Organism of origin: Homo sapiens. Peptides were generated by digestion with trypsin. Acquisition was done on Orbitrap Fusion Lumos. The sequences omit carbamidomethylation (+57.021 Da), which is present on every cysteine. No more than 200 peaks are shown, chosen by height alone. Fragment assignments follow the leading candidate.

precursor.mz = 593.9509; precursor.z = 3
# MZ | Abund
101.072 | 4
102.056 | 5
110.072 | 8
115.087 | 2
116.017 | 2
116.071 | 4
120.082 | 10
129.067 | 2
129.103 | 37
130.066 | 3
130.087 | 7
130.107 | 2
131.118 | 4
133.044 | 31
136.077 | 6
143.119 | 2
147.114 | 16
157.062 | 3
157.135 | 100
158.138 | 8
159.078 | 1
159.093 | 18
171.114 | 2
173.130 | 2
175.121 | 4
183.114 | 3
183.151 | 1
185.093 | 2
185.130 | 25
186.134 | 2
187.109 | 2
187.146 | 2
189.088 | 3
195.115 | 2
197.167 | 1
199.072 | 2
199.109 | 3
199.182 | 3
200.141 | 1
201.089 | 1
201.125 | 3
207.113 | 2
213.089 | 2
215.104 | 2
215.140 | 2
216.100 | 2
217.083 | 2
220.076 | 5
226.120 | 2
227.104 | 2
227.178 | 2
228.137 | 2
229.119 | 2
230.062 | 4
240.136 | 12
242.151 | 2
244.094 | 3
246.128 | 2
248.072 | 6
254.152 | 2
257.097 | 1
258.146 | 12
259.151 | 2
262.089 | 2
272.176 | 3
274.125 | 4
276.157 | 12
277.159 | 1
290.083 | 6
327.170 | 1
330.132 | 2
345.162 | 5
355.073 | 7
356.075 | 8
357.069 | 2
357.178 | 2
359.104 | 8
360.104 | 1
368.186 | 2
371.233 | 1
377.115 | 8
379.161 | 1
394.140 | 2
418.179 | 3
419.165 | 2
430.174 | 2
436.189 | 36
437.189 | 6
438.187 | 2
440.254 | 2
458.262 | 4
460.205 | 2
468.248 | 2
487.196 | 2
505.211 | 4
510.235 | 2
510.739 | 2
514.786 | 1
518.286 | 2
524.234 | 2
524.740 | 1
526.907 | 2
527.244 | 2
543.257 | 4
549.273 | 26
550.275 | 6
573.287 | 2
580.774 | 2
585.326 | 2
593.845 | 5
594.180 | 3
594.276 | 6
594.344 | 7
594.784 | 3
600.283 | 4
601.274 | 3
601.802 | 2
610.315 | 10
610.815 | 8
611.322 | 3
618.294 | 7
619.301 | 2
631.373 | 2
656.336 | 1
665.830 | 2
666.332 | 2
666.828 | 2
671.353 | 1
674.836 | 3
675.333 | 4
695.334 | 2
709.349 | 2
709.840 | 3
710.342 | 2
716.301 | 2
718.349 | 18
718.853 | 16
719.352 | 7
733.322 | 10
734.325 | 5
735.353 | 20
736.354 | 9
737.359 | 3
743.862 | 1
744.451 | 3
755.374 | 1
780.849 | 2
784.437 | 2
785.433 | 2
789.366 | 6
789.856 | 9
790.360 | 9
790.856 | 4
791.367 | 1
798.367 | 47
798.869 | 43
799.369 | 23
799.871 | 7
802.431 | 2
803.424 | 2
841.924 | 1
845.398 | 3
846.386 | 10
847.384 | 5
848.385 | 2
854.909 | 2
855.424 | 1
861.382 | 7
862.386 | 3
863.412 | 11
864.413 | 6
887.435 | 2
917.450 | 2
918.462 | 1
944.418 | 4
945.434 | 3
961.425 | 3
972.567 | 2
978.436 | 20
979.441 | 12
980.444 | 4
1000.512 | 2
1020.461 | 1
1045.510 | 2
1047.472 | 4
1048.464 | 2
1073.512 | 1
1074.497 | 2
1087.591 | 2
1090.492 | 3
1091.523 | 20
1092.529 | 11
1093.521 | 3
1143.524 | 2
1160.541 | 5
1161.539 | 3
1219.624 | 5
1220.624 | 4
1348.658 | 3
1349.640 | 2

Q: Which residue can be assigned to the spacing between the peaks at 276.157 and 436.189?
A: Measured gap 160.032 versus residue mass 160.031: a match to cysteine (C) with carbamidomethylation.

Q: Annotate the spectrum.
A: 147.114: y1 +K, 276.157: y2 +E, 436.189: y3 +C, 549.273: y4 +L, 735.353: y5 +W, 863.412: y6 +Q, 978.436: y7 +D, 1091.523: y8 +L, 1219.624: y9 +K, 610.315: y9(2+), 1348.658: y10 +E, 674.836: y10(2+), 718.349: y11(2+) +S, 798.367: y12(2+) +C, 854.909: y13(2+) +L, 185.130: b2 +AL, 345.162: b3 +C, 917.450: b8, 1045.510: b9 +Q, 129.103: y1-H2O, 130.087: y1-NH3, 258.146: y2-H2O, 418.179: y3-H2O, 419.165: y3-NH3, 845.398: y6-H2O, 846.386: y6-NH3, 1073.512: y8-H2O, 1074.497: y8-NH3, 601.802: y9-NH3(2+), 665.830: y10-H2O(2+), 709.349: y11-H2O(2+), 709.840: y11-NH3(2+), 789.366: y12-H2O(2+), 789.856: y12-NH3(2+), 157.135: a2, 189.088: internal SE-CO, 199.072: internal SE-H2O, 201.125: internal LD-CO, 216.100: internal DQ-CO, 217.083: internal SE, 220.076: internal CS-CO, 229.119: internal LD, 230.062: internal CS-H2O, 244.094: internal DQ, 246.128: internal LC-CO, 248.072: internal CS, 262.089: internal CE-CO, 274.125: internal LC, 290.083: internal CE, 357.178: internal LDQ, 359.104: internal CSE-H2O, 371.233: internal EKL, 377.115: internal CSE, 430.174: internal DQW, 458.262: internal SEKL, 460.205: internal WLC, 505.211: internal CSEK, 543.257: internal LDQW, 101.072: imm Q, 102.056: imm E, 133.044: imm C(cam), 159.093: imm W, 130.107: y1-H2O iso1, 158.138: a2 iso1, 186.134: b2 iso1, 259.151: y2-H2O iso1, 277.159: y2 iso1, 360.104: internal CSE-H2O iso1, 437.189: y3 iso1, 550.275: y4 iso1, 610.815: y9(2+) iso1, 611.322: y9(2+) iso2, 666.332: y10-H2O(2+) iso1, 666.828: y10-H2O(2+) iso2, 675.333: y10(2+) iso1, 710.342: y11-NH3(2+) iso1, 718.853: y11(2+) iso1, 719.352: y11(2+) iso2, 736.354: y5 iso1, 737.359: y5 iso2, 790.360: y12-NH3(2+) iso1, 790.856: y12-NH3(2+) iso2, 798.869: y12(2+) iso1, 799.369: y12(2+) iso2, 799.871: y12(2+) iso3, 847.384: y6-NH3 iso1, 848.385: y6-NH3 iso2, 864.413: y6 iso1, 979.441: y7 iso1, 980.444: y7 iso2, 1092.529: y8 iso1, 1220.624: y9 iso1

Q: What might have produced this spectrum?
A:
- ALCSEKLDQWLCEK [0.99]

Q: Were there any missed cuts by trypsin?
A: Cleavage was missed after K6, for a total of 1.